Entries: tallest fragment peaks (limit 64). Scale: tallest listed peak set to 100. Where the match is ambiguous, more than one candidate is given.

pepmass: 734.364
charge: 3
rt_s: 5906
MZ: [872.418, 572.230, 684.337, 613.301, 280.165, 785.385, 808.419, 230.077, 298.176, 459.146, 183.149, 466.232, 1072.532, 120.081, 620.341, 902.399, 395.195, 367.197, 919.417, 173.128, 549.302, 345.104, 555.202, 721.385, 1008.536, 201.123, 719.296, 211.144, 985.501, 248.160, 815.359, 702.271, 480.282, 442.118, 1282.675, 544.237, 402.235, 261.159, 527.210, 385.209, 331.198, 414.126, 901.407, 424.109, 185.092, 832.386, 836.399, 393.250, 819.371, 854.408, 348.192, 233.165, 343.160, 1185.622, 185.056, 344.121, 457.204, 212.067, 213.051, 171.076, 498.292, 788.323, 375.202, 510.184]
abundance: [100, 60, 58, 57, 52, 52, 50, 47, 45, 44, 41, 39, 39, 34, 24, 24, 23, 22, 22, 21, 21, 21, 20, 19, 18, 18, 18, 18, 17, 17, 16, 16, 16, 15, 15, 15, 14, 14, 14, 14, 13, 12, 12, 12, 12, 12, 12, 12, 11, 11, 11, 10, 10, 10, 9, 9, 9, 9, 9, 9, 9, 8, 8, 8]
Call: DNDNIFLSPLSISTAFAM[Oxidation]TK - near certain, 99%
Modifications: oxidation on M18
Theoretical neutral mass: 2200.0722 Da
Share of listed intensity explained: 88%
Cleavages seen: 17 of 19
From protein: Antithrombin-III (SERPINC1, P01008)
Position in protein: 104-123
Taxon: Homo sapiens
Precursor neutral mass: 2200.070 Da
Labelled peaks: {"120.081": "immonium F", "173.128": "internal LS-CO", "183.149": "internal PL-CO", "185.092": "internal SP", "201.123": "internal LS", "211.144": "internal PL", "212.067": "b2-H2O", "213.051": "b2-NH3", "230.077": "b2", "233.165": "internal IF-CO", "248.160": "y2", "261.159": "internal IF", "280.165": "internal LSP-H2O", "298.176": "internal LSP", "331.198": "y3-CH4SO", "343.160": "internal DNI", "344.121": "internal NDN", "345.104": "b3", "348.192": "internal FLS", "375.202": "internal NIF", "385.209": "internal SPLS", "395.195": "y3", "402.235": "y4-CH4SO", "442.118": "b4-NH3", "457.204": "internal NDNI", "459.146": "b4", "466.232": "y4", "498.292": "internal PLSIS", "544.237": "a5", "549.302": "y5-CH4SO", "555.202": "b5-NH3", "572.230": "b5", "613.301": "y5", "620.341": "y6-CH4SO", "684.337": "y6", "702.271": "b6-NH3", "719.296": "b6", "721.385": "y7-CH4SO", "785.385": "y7", "808.419": "y8-CH4SO", "815.359": "b7-NH3", "832.386": "b7", "854.408": "y8-H2O", "872.418": "y8", "901.407": "b8-H2O", "919.417": "b8", "985.501": "y9", "1008.536": "y10-CH4SO", "1072.532": "y10", "1185.622": "y11", "1282.675": "y12"}

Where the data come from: Biological source: Homo sapiens. Conditions of this sample: extract: depleted plasma, basic reversed-phase peptide fraction; fraction: 8. Dissociation method: HCD.